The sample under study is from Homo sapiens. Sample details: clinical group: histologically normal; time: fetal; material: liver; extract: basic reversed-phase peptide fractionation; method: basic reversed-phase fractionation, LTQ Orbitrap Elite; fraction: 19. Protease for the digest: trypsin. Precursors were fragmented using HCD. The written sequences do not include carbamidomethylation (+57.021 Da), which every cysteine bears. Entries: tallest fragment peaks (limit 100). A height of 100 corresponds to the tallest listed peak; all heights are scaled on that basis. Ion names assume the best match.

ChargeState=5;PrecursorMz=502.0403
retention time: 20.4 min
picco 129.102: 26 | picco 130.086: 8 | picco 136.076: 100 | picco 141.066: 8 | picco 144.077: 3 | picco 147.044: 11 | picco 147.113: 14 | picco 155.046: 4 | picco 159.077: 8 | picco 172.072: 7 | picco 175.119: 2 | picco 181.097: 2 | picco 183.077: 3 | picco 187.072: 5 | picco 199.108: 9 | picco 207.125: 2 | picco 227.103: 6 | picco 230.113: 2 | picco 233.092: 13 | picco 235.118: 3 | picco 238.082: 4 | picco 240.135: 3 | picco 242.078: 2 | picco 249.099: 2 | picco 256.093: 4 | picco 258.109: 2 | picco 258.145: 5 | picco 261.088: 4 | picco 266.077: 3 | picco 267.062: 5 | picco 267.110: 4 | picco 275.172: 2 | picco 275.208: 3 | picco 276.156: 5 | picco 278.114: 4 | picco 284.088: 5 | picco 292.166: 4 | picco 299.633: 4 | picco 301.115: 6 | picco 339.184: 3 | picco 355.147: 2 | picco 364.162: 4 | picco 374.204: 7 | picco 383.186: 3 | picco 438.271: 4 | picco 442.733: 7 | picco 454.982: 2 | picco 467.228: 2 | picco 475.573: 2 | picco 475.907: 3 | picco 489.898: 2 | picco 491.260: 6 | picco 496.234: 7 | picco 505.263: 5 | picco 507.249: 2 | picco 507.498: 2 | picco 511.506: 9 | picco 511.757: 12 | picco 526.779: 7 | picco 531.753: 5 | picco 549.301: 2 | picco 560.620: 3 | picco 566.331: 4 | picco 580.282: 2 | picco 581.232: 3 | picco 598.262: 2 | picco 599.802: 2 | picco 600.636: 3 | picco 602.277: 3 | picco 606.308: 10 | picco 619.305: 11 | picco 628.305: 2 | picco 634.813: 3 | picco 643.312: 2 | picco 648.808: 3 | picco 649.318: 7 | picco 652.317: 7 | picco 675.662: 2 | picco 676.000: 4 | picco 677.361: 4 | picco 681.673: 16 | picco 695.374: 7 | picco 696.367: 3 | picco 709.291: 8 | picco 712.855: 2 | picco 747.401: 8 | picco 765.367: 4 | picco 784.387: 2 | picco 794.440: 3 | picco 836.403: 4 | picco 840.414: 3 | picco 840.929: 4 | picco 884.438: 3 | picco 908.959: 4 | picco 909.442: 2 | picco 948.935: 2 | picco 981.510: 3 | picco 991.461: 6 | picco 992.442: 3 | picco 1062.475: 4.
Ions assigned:
* 147.113 = y1 +K
* 276.156 = y2 +E
* 505.263 = y4 +TQ
* 619.305 = y5 +N
* 747.401 = y6 +K
* 374.204 = y6++
* 442.733 = y7++ +H
* 981.510 = y8 +P
* 491.260 = y8++
* 526.779 = y9++ +A
* 560.620 = y14+++
* 908.959 = y15++ +H
* 606.308 = y15+++
* 649.318 = y16+++ +E
* 681.673 = y17+++ +P
* 278.114 = b2 +YN
* 129.102 = y1-H2O
* 130.086 = y1-NH3
* 258.145 = y2-H2O
* 602.277 = y5-NH3
* 261.088 = b2-NH3
* 144.077 = int NG-CO
* 159.077 = int GE-CO
* 172.072 = int NG
* 187.072 = int GE
* 199.108 = int EP-CO
* 207.125 = int PH-CO
* 227.103 = int EP
* 230.113 = int TQ
* 235.118 = int PH
* 249.099 = int EH-H2O
* 258.109 = int QE
* 267.110 = int EH
* 301.115 = int NGE
* 364.162 = int PEH
* 136.076 = Imm-Y
Sequences that fit:
#1 YNGEPEHIERNDAPHKNTQEK (0.99)
Chemical formula: C105H160N34O38 | Theoretical neutral mass: 2505.1633 Da | Matched intensity: 56% | Bonds covered: 13 of 20 | Source protein: Delta(14)-sterol reductase LBR (LBR, Q14739) | Protein's organism: Homo sapiens | Neutral mass: 2505.165 Da | Residues the ladder does not order: Y1-N2, G3-E4, I8-D12, T18-Q19